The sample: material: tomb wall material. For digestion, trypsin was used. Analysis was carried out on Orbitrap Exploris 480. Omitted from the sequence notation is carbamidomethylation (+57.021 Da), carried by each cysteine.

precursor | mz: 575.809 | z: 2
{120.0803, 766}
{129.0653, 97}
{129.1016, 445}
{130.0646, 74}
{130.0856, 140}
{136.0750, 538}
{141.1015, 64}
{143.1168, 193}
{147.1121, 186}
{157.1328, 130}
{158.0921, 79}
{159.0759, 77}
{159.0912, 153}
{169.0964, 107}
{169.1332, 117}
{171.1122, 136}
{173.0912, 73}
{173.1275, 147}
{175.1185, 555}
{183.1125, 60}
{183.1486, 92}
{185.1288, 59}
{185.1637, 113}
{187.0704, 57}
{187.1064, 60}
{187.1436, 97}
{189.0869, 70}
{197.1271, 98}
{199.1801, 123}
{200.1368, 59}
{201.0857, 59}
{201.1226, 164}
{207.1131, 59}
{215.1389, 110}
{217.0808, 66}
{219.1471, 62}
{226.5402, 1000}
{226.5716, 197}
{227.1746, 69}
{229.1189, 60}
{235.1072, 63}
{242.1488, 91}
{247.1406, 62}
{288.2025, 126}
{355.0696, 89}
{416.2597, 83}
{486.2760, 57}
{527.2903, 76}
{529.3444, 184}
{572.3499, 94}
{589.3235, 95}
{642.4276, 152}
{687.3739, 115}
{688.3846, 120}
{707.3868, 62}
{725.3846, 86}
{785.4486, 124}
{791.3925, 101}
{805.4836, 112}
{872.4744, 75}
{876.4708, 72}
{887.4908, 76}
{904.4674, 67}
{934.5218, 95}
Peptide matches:
#1 ESEYLLQLR 0.99
Modified residues: none
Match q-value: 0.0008
Matched peaks: immonium Y at 136.0750 | y1-17 at 158.0921 | y1 at 175.1185 | a2 at 189.0869 | b2 at 217.0808 | y2 at 288.2025 | y3 at 416.2597 | y4 at 529.3444 | y5 at 642.4276 | y6 at 805.4836